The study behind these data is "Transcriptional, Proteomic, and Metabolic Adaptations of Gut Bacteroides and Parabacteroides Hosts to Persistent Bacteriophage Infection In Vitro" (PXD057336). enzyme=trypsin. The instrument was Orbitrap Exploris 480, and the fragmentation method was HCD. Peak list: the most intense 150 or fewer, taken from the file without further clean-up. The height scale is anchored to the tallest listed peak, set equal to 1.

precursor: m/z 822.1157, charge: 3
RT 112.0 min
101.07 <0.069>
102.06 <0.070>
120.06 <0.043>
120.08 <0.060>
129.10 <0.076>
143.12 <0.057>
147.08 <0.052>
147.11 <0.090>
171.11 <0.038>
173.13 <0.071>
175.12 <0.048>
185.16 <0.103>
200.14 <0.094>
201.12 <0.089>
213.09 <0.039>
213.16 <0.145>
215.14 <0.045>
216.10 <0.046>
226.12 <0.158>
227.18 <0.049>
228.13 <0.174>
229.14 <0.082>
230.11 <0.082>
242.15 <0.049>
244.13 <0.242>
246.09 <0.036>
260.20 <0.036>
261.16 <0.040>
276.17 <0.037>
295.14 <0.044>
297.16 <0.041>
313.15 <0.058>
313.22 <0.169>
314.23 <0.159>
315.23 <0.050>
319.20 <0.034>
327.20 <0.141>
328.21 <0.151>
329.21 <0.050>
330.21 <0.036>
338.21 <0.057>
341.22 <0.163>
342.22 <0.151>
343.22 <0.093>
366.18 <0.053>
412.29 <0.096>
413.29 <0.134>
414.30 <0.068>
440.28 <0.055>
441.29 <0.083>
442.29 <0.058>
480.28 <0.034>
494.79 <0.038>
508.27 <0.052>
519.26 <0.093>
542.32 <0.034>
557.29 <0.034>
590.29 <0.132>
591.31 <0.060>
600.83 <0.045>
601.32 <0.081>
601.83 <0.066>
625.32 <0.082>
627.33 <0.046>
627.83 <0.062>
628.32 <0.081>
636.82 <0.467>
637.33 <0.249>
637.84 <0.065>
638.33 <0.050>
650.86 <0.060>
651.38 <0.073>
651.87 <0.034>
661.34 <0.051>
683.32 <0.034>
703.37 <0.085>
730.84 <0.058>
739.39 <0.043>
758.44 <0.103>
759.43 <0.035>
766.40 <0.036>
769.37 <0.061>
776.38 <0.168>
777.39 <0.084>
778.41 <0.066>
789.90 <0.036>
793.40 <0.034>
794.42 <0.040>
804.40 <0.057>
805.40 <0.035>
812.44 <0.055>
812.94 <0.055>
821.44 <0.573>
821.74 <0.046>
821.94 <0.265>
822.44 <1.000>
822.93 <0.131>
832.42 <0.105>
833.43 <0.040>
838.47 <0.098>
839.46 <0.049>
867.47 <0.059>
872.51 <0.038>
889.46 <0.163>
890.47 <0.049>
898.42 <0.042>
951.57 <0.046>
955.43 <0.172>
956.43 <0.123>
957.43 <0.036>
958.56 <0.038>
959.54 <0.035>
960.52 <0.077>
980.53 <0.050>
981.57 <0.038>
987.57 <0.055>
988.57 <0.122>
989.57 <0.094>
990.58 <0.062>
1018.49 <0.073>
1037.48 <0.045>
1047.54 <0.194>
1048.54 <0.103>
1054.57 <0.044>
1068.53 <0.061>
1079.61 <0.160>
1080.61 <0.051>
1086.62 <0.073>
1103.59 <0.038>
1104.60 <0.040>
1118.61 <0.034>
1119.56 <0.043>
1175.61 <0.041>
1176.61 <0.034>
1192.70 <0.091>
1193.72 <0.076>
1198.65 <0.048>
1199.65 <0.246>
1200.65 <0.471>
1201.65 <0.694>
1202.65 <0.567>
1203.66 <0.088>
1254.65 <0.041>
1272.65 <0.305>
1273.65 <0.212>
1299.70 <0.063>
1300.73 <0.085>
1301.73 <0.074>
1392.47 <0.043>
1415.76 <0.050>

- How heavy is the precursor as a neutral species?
  The neutral mass is 2463.325 Da, from (m/z − 1.00728) × 3.

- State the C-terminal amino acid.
  That is lysine (K).

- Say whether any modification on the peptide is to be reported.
  No, there is none to report.

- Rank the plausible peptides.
  LVLTDPAQLAGLPQSAIDAAAETAK
Reliability: confident
Next best: nothing close

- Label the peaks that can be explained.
  636.82	y(13) 2+
1272.65	y(13)
637.33	y(13) 2+ isotope
1273.65	y(13) isotope
1047.54	y(11)
776.38	y(8)
889.46	y(9)
1079.61	b(11)
213.16	b(2)
185.16	a(2)
1048.54	y(11) isotope
838.47	b(8)
200.14	y(2)-H2O
1192.70	b(12)
147.11	y(1)
201.12	y(2)-NH3
628.32	y(13)-NH3 2+
960.52	y(10)
129.10	y(1)-H2O
102.06	imm(E)
101.07	imm(Q)
627.83	y(13)-H2O 2+
313.15	internal PQS
1080.61	b(11) isotope
661.34	y(7)
242.15	internal LAG
890.47	y(9) isotope
951.57	b(9)
297.16	internal PAQ
1175.61	y(12)
1254.65	y(13)-H2O
319.20	y(3)
542.32	b(5)
1176.61	y(12) isotope

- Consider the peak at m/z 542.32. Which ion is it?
  At m/z 542.32 the ion is b(5), which denotes the first 5 residues (LVLTD), charge 1+.

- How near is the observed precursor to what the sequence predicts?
  The calculated m/z equals 822.1146; accordingly, the error equals +1.3 ppm.

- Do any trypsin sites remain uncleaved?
  Missed cleavages: none.

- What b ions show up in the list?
  b2, b5, b8, b9, b11 and b12.